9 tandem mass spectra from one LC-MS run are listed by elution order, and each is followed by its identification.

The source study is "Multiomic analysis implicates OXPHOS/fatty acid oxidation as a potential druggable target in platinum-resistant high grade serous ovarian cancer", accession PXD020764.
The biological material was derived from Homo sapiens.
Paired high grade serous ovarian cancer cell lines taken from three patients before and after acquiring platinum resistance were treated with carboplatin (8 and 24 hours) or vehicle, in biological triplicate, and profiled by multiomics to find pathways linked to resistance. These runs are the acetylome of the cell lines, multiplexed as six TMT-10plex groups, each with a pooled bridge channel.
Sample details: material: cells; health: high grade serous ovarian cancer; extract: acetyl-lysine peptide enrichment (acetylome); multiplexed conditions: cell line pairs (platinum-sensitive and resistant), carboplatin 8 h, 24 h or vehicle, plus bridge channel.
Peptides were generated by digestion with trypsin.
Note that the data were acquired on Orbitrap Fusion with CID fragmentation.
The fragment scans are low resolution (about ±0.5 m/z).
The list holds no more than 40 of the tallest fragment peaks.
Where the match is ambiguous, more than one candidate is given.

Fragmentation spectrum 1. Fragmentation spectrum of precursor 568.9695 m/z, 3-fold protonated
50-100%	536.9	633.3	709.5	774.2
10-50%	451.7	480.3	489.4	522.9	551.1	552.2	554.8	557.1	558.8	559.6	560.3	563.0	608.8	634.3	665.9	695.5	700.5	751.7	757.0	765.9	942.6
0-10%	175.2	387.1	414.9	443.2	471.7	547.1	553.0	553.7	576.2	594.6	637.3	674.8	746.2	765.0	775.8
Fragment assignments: 709.5 -> b13++, 563.0 -> prec-H2O+++, 700.5 -> b13-H2O++, 765.9 -> b14++, 489.4 -> b2, 942.6 -> b8-H2O, 560.3 -> b3, 757.0 -> b14-H2O++, 443.2 -> b7-H2O++, 175.2 -> y1
Peptide call: (tmt)-C(cam)VASNAAGADSLAIR (fairly high)
Molecular formula: C67[13C]4H122N21[15N]O24S; Measured neutral mass: 1703.887 Da

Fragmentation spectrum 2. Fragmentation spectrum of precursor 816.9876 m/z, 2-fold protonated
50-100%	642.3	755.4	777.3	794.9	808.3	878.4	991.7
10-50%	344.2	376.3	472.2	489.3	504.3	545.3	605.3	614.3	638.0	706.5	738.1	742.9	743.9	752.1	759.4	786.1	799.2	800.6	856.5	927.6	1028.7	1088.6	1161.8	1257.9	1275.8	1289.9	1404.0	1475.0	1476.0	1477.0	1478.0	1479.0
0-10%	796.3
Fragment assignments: 808.3 -> prec-H2O++, 878.4 -> y6, 755.4 -> b4, 642.3 -> b3, 991.7 -> y7, 777.3 -> y5, 706.5 -> y4, 605.3 -> y3, 1161.8 -> y8, 927.6 -> b6, 856.5 -> b5, 376.3 -> y1, 472.2 -> b2, 1028.7 -> b7, 1289.9 -> y9, 504.3 -> y2, 1257.9 -> b9, 344.2 -> b1, 614.3 -> a3, 759.4 -> y5-H2O
Peptide call: (tmt)-NQK(ac)LTATTQK(tmt) (high)
Molecular formula: C65[13C]8H127N17[15N]2O22; Measured neutral mass: 1631.961 Da

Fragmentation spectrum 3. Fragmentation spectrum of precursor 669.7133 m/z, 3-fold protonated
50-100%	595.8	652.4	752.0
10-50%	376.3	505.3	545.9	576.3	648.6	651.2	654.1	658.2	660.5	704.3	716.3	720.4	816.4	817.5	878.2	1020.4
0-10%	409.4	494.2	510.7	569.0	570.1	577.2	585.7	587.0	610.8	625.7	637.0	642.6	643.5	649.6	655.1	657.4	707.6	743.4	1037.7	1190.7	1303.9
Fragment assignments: 752.0 -> b14++, 595.8 -> b11++, 652.4 -> b12++, 505.3 -> y2, 376.3 -> y1, 576.3 -> y3, 704.3 -> y4, 816.4 -> b15++, 817.5 -> y5, 1020.4 -> b10, 716.3 -> b13++, 720.4 -> b6, 643.5 -> b12-H2O++, 494.2 -> y6++, 707.6 -> b13-H2O++, 587.0 -> b11-H2O++, 510.7 -> b10++, 743.4 -> b14-NH3++ or b14-H2O++, 1190.7 -> b11, 409.4 -> y5++, 577.2 -> y3 isotope
Peptide call: (tmt)-GGTGFAGSGVK(ac)LQAEK(tmt) (high)
Molecular formula: C83[13C]8H149N21[15N]2O27; Measured neutral mass: 2006.118 Da

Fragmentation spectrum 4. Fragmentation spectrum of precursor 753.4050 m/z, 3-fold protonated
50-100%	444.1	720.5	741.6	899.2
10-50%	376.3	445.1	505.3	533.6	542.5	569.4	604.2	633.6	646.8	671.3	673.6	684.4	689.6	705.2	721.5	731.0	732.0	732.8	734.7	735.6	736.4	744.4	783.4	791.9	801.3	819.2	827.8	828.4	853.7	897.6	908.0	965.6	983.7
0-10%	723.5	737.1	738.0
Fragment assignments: 444.1 -> y4, 720.5 -> b11++, 819.2 -> y7, 828.4 -> b13++, 604.2 -> y5, 783.4 -> b5, 705.2 -> y6, 445.1 -> y4 isotope, 569.4 -> b9-H2O++, 983.7 -> b7, 684.4 -> b4, 965.6 -> y17++ or b7-H2O, 908.0 -> b14++, 801.3 -> y7-H2O
Peptide call: (tmt)-VLELVSITANK(ac)NTC(cam)PGDR (fairly high)
Molecular formula: C93[13C]4H165N26[15N]O32S; Measured neutral mass: 2257.193 Da

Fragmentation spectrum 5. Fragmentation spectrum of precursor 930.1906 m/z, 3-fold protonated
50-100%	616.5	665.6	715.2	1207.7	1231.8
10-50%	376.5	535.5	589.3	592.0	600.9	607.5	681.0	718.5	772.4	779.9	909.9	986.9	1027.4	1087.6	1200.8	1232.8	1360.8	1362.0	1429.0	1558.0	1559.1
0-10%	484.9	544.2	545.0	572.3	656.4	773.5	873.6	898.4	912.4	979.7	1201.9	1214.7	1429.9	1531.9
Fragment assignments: 1231.8 -> y9, 616.5 -> y9++, 665.6 -> b10++, 715.2 -> b11++, 986.9 -> b7, 1232.8 -> y9 isotope, 1558.0 -> b12, 718.5 -> y4, 1027.4 -> b17-H2O++, 376.5 -> y1, 779.9 -> b12++, 1360.8 -> y10, 772.4 -> b5, 1559.1 -> b12 isotope, 1429.0 -> b11, 1362.0 -> y10 isotope, 600.9 -> b9++, 681.0 -> y10++, 1200.8 -> b9, 589.3 -> y3, 1087.6 -> b8, 873.6 -> b6, 979.7 -> b16++, 1201.9 -> b9 isotope, 484.9 -> b7-H2O++, 1429.9 -> b11 isotope, 656.4 -> b10-H2O++, 1214.7 -> y9-NH3, 572.3 -> y3-NH3, 773.5 -> b5 isotope
Peptide call: (tmt)-TLTGK(ac)TITLEVEPSDTIENVK(tmt) (high)
Molecular formula: C117[13C]8H212N26[15N]2O42; Measured neutral mass: 2787.550 Da

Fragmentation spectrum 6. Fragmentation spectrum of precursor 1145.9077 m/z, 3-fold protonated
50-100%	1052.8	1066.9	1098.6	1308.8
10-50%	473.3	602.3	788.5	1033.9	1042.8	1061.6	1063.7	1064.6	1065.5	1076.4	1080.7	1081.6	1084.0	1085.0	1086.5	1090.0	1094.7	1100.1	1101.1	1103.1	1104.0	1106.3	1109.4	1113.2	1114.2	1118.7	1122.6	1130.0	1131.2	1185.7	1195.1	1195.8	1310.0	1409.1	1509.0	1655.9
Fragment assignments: 1308.8 -> b9, 1064.6 -> y16++, 473.3 -> y2, 1063.7 -> b7-NH3, 788.5 -> y5, 1080.7 -> b7, 1310.0 -> b9 isotope, 602.3 -> y3, 1195.1 -> b18++
Peptide call: (tmt)-SMFNEELDLPIDDK(ac)LDNQC(cam)VSVEPK(tmt) (fairly high)
Molecular formula: C143[13C]8H241N33[15N]2O51S2; Measured neutral mass: 3434.701 Da

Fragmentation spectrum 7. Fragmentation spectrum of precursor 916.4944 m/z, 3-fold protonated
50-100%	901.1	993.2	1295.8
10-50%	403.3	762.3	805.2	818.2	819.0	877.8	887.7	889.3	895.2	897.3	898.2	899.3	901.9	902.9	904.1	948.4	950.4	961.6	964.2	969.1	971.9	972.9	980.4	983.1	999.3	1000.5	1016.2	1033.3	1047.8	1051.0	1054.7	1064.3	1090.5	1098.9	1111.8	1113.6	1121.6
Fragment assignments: 1295.8 -> y9, 403.3 -> y5++, 1113.6 -> b7, 971.9 -> b14++, 818.2 -> y12++, 897.3 -> b5, 983.1 -> y15++, 1121.6 -> y17++, 1047.8 -> y16++, 980.4 -> b6-H2O, 1051.0 -> b16++
Peptide call: (tmt)-NYFENTDILIYVIDSADRK(tmt) (fairly high)
Molecular formula: C119[13C]8H197N27[15N]2O38; Measured neutral mass: 2746.461 Da

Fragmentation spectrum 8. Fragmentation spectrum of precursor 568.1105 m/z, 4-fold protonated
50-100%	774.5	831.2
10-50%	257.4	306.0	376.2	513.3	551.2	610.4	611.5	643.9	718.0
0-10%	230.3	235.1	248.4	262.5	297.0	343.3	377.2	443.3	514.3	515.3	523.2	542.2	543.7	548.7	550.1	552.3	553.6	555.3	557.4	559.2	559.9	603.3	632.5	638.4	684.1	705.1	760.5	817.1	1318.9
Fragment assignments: 306.0 -> y3++, 376.2 -> y1, 643.9 -> b9++, 610.4 -> y3, 513.3 -> y2, 257.4 -> y2++, 377.2 -> y1 isotope, 514.3 -> y2 isotope, 343.3 -> b1, 603.3 -> b3
Peptide call: (tmt)-IPYTTVLRLFLLPHK(tmt) (high)
Molecular formula: C105[13C]8H183N23[15N]2O23; Measured neutral mass: 2268.413 Da

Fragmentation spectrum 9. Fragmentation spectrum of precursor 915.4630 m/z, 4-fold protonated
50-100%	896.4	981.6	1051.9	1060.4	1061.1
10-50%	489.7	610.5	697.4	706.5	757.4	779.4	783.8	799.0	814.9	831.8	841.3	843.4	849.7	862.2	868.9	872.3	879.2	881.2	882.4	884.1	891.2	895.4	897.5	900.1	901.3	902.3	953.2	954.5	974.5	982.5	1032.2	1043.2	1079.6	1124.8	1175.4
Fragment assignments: 896.4 -> y13++, 1060.4 -> y17++, 981.6 -> y15++, 1032.2 -> y16++, 1175.4 -> y19++, 1124.8 -> y18++, 814.9 -> y12++, 1079.6 -> b7, 779.4 -> b4, 953.2 -> y14++, 757.4 -> y11++
Peptide call: (tmt)-TWYVQATC(cam)ATQGTGLYDGLDWLSHELSK(tmt) (fairly high)
Molecular formula: C159[13C]8H250N38[15N]2O50S; Measured neutral mass: 3657.823 Da